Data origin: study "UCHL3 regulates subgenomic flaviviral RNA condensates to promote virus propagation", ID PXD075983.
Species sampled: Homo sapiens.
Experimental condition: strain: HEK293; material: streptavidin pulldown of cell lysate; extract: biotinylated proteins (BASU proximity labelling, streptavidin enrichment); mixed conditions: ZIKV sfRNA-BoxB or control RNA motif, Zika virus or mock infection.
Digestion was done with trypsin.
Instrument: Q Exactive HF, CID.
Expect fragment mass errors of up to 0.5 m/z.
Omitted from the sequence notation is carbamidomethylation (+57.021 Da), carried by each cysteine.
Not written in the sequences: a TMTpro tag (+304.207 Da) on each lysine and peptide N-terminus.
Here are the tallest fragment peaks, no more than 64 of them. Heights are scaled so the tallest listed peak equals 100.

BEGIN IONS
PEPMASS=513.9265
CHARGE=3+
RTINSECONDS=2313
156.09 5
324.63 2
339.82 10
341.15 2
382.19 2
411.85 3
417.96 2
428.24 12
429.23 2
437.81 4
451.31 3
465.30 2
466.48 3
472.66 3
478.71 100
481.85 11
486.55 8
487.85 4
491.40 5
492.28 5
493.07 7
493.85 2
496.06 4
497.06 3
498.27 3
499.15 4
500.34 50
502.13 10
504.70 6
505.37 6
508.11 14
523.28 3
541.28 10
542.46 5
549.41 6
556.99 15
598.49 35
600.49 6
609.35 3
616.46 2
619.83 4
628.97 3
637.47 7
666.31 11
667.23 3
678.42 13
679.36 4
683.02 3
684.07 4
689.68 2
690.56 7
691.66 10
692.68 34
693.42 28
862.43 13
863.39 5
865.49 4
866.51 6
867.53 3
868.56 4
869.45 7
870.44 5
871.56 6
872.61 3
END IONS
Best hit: CGSGPVHISGQH, probability 0.99
Modifications: only the fixed ones | Chemical formula: C58[13C]7H103N19[15N]2O20S | Calculated mass: 1538.7585 Da | Precursor mass error: -0.5 ppm | Share of listed intensity explained: 39% | Cleavages seen: 9 of 11 | Source protein: Nucleophosmin (NPM1, P06748) | Precursor neutral mass: 1538.758 Da | Specificity: one end was not made by the enzyme | Order not shown by the fragments: G2-S3, P5-V6
Matched peaks:
ion	m/z
y1	156.09
y6^2	339.82
y3	341.15
y4	428.24
y4+i	429.23
y8^2	437.81
b1	465.30
b7^2	500.34
precursor-H2O^3	508.11
y5-H2O	523.28
y5	541.28
b8^2	556.99
b9^2	600.49
b3	609.35
b10^2	628.97
b4	666.31
b4+i	667.23
y6	678.42
y6+i	679.36
b11^2	692.68
b6	862.43
b6+i	863.39